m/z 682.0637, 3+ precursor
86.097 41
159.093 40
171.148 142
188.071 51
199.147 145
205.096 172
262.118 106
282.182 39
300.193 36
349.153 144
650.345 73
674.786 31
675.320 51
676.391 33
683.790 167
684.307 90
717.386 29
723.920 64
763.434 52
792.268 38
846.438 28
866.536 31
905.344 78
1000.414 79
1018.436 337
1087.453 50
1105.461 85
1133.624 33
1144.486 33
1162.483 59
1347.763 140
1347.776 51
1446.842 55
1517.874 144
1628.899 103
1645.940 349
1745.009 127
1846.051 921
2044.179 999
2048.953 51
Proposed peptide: VVTVQAVGGTGALKIGADFLK
Chance of being right: 45%
Runners-up: VVTVQAVGGTGALKLGADFLK (confidence 45%)
Measured neutral mass: 2043.169 Da
Annotation (best match): {"86.10": "imm L/I", "171.15": "a2+", "199.15": "b2+", "282.18": "b3-H2O+", "300.19": "b3+", "650.35": "y6+", "676.39": "p-NH3+++", "723.92": "y15++", "763.43": "y7+", "1347.76": "y14+", "1446.84": "y15+", "1517.87": "y16+", "1628.90": "y17-NH3+", "1645.94": "y17+", "1745.01": "y18+", "1846.05": "y19+", "2044.18": "p+"}

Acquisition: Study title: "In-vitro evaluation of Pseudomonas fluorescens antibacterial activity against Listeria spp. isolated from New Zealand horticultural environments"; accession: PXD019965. The sample under study is from Pseudomonas fluorescens. Sample details: material: cells; medium: BHI broth; time: 24 h growth; extract: whole-cell lysate, tryptic digest. Peptides were generated by digestion with trypsin. Analysis was carried out on TripleTOF 6600.